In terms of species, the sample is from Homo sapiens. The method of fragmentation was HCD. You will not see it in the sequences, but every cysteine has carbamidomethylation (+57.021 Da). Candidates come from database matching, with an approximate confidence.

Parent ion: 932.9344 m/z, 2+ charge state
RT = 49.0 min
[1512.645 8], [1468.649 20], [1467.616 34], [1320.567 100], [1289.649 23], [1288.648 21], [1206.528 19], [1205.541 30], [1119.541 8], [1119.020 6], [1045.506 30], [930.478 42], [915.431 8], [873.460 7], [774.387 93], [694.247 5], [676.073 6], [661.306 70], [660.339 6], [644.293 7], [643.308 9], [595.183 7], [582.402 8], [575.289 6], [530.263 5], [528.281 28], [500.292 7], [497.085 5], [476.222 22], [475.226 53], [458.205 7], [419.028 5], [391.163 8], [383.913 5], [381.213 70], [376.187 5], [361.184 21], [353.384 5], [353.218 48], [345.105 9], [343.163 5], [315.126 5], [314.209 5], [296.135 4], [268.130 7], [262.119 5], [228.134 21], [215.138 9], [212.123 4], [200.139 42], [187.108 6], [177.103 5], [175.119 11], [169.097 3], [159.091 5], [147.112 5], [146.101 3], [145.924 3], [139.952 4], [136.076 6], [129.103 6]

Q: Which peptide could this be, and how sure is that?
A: QGVLFDCDGVLWNGER
Reliability: 98%

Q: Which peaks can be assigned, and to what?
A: 175.119 y(1), 361.184 y(3), 475.226 y(4), 661.306 y(5), 774.387 y(6), 873.460 y(7), 930.478 y(8), 1045.506 y(9), 1205.541 y(10), 1320.567 y(11), 1467.616 y(12), 660.339 b(6), 458.205 y(4)-NH3, 268.130 b(3)-NH3, 381.213 b(4)-NH3, 528.281 b(5)-NH3, 643.308 b(6)-NH3, 376.187 internal LFD, 159.091 immonium W

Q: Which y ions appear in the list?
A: y1, y3, y4, y5, y6, y7, y8, y9, y10, y11 and y12.

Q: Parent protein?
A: Chronophin (PDXP, Q96GD0), residues 20 to 35.

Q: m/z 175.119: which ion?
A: That's y(1) at m/z 175.119, in other words the last residue (R), charge 1+.

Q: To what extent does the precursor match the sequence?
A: m/z (calc) = 932.9360; error = -1.7 ppm.